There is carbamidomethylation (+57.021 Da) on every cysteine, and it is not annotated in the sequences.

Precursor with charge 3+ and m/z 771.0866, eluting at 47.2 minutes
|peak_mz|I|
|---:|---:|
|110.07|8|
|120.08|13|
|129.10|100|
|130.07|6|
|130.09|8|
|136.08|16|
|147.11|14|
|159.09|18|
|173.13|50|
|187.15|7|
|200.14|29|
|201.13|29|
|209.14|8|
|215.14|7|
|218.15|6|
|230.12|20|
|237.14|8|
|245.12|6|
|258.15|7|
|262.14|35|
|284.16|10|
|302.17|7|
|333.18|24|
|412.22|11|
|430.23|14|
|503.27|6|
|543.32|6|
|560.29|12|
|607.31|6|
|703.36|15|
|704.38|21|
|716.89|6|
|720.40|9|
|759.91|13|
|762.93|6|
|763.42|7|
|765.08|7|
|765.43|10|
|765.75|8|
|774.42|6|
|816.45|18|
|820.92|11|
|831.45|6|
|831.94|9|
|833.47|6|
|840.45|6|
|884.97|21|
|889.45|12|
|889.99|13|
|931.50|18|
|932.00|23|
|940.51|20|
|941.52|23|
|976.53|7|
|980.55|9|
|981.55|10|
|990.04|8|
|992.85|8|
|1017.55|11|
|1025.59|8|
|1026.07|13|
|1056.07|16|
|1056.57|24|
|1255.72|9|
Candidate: SITQIKYNREGDLLFTVAKD
Estimated confidence: 99%
Alternative assignments: none
Mods: none | Elemental formula: C103H167N27O33 | Calculated monoisotopic mass: 2310.2220 Da | Precursor error: +6.9 ppm | Explained intensity: 60% | Cleavages seen: 12 of 19 | Protein match: Eukaryotic translation initiation factor 3 subunit I (EIF3I, Q13347) | Organism: Homo sapiens | Precursor neutral mass: 2310.238 Da
Interpreted peaks: 120.08 F immonium, 136.08 Y immonium, 173.13 a2, 187.15 int IT-CO, 200.14 int AK, 201.13 b2, 215.14 int IT, 230.12 int TQ, 245.12 y2-NH3, 258.15 y5-H2O++, 262.14 y2, 284.16 b3-H2O, 302.17 b3, 333.18 y3, 412.22 b4-H2O, 430.23 b4, 543.32 b5, 703.36 b12++, 704.38 y18+++, 759.91 b13++, 765.08 parent-H2O+++, 816.45 b14++, 820.92 y14++, 884.97 y15++, 889.99 b15++, 931.50 b8-NH3, 932.00 b16-NH3++, 940.51 b16++, 941.52 y16++, 990.04 b17++, 1056.07 y18++, 1056.57 y18++ iso1

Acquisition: The sample comes from Homo sapiens. The technique used to fragment the peptides was HCD.